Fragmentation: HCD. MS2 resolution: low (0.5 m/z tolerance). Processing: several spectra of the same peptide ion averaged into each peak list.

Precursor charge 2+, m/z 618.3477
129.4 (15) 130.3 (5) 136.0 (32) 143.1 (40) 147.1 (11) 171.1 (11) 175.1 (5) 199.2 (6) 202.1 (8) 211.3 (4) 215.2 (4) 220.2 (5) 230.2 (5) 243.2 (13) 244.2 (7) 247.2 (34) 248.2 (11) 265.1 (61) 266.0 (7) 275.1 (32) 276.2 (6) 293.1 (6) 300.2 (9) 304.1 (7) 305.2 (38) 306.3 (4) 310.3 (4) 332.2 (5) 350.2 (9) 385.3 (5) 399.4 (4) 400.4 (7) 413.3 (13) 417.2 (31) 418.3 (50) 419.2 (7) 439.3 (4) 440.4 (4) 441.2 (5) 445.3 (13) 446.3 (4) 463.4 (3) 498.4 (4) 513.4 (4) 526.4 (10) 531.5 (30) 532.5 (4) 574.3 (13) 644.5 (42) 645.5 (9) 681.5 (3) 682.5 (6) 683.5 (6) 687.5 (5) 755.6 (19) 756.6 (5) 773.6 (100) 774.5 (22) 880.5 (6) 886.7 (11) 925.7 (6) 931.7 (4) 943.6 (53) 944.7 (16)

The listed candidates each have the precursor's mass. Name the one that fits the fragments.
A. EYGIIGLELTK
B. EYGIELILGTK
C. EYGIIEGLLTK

The answer is B, EYGIELILGTK. Per candidate, the matched b and y ions number 8 for A, 14 for B and 10 for C.

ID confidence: 99%
Explained peaks: immonium Y 136.0; y1 147.1; y2-H2O 230.2; y2 248.2; a2 265.1; b2-H2O 275.1; b2 293.1; y3 305.2; b3-H2O 332.2; b3 350.2; y4-H2O 400.4; y4 418.3; y4 isotope 419.2; b4-H2O 445.3; y5-H2O 513.4; y5 531.5; y5 isotope 532.5; b5-H2O 574.3; y6 644.5; y6 isotope 645.5; b6-H2O 687.5; y7-H2O 755.6; y7-H2O isotope 756.6; y7 773.6; y7 isotope 774.5; y8 886.7; y9-H2O 925.7; b8 931.7; y9 943.6; y9 isotope 944.7